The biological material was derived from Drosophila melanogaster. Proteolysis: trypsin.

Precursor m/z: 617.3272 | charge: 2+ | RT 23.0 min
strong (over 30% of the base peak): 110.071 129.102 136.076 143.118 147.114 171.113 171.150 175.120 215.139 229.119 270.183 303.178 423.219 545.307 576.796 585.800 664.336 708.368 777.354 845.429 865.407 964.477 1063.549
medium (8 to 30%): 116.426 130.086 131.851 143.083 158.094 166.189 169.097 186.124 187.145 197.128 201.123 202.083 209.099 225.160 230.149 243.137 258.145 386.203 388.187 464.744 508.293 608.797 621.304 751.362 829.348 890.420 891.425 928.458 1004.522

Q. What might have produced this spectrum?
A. VAVVNSPYEQK, probability 0.99

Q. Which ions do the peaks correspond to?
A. y1 (147.114); y5 (664.336); y6 (751.362); y7 (865.407); y8 (964.477); y9 (1063.549); b2 (171.113); b3 (270.183); y1-H2O (129.102); y1-NH3 (130.086); y2-NH3 (258.145); y3-H2O (386.203); a2 (143.118); immonium Y (136.076)

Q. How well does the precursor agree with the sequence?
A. -0.2 ppm, based on a calculated m/z of 617.3273.